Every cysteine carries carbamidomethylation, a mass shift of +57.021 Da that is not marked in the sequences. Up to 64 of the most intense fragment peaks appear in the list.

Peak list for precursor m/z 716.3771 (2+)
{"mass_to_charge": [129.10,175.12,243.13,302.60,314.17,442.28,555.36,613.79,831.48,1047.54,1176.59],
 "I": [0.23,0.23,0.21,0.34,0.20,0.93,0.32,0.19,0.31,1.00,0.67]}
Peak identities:
175.12 y1
442.28 y4
555.36 y5
831.48 y7
1047.54 y9
1176.59 y10
243.13 internal LE
314.17 internal ALE
Best candidate: AALESEEFLPAVR
P(correct): 0.99
PTMs: none; Chemical formula: C64H102N16O21; Monoisotopic mass: 1430.7405 Da; Precursor mass error: -0.6 ppm; Explained intensity: 84%; Bonds covered: 6 of 12; Measured neutral mass: 1430.740 Da; Stretches of unproven order: A1-L3, S5-E6, E7-F8, P10-V12

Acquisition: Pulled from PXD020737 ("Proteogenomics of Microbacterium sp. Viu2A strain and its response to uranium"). Species sampled: Microbacterium sp. Recorded for this sample: strain: Viu2A. Digestion was done with trypsin. Mass spectrometer: Q Exactive HF.